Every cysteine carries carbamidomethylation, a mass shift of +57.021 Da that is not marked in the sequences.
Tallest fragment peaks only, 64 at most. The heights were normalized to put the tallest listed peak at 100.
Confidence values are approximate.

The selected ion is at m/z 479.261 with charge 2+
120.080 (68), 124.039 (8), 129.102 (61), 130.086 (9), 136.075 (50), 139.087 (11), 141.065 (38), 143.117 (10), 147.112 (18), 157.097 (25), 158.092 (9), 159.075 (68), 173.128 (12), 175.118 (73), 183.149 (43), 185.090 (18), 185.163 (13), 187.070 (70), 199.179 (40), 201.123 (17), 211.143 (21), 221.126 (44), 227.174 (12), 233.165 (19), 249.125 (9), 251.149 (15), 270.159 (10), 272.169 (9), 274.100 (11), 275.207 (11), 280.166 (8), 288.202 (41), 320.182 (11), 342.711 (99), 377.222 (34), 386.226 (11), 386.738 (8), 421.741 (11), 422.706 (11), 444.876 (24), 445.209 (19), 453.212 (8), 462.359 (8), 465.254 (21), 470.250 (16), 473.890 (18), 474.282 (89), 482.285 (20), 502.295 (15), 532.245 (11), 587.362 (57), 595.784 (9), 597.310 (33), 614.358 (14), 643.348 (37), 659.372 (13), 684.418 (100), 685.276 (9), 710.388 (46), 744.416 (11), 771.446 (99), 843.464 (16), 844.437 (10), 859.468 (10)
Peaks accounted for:
internal SP-CO	157.097
y1-NH3+	158.092
a2+	159.075
y1+	175.118
internal PI-CO	183.149
internal SP	185.090
b2+	187.070
internal PI	211.143
b3+	274.100
y2+	288.202
y5++	342.711
y6-H2O++	377.222
y6++	386.226
parent-H2O++	470.250
y3+	474.282
y4+	587.362
y5+	684.418
y6+	771.446
Proposed peptides:
#1 GESPIWIR - 0.99
Modifications: none
Theoretical neutral mass: 956.5080 Da
Share of listed intensity explained: 50%
Bonds covered: 6 of 7
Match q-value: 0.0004
Protein: long-chain-fatty-acid--CoA ligase (acs-4, Q20121)
Measured neutral mass: 956.507 Da

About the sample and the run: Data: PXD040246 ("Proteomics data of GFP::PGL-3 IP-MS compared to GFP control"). The origin of the sample is Caenorhabditis elegans. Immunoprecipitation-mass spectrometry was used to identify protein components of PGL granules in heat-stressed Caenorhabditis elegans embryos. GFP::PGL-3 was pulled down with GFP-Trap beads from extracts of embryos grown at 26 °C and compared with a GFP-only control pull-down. Conditions of this sample: material: embryos; treatment: heat stress (26 °C); extract: GFP-Trap immunoprecipitation. Enzymatic digestion was performed using trypsin. Acquisition: HCD on Orbitrap Exploris 480.